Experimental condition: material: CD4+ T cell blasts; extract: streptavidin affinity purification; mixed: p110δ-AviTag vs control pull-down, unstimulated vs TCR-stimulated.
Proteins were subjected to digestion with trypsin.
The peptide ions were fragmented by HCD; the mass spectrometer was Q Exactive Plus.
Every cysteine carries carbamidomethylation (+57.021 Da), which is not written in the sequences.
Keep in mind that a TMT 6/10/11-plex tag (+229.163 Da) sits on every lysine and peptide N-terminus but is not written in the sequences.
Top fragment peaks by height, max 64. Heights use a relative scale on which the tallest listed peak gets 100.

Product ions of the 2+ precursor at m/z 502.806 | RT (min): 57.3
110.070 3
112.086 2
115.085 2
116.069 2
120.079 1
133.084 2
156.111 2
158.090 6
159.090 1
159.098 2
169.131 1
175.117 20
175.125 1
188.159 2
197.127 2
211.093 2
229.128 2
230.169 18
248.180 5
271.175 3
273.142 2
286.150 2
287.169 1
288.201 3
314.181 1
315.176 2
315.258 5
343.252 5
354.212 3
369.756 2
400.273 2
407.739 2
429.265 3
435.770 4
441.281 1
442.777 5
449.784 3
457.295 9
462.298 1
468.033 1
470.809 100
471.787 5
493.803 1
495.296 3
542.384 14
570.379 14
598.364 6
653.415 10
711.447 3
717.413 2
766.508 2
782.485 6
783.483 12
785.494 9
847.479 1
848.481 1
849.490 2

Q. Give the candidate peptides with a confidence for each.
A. LGGIM(ox)LR
Reliability: 99%

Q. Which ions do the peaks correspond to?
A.
ion	m/z
immonium R-NH3	112.086
y1-NH3	158.090
y1	175.117
whole tag	230.169
y2-NH3	271.175
y2	288.201
a1	315.258
b1	343.252
b2	400.273
b3	457.295
precursor-CH4SO(2+)	470.809
precursor-H2O(2+)	493.803
a4	542.384
b4	570.379
y6-CH4SO	598.364
b5-CH4SO	653.415
b5	717.413

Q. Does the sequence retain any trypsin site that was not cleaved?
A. No missed sites.

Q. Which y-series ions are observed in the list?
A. y1 and y2.

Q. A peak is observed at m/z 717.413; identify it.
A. Peak at m/z 717.413, assigned b5: the first 5 residues (LGGIM), charge 1+.

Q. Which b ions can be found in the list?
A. b1, b2, b3, b4 and b5.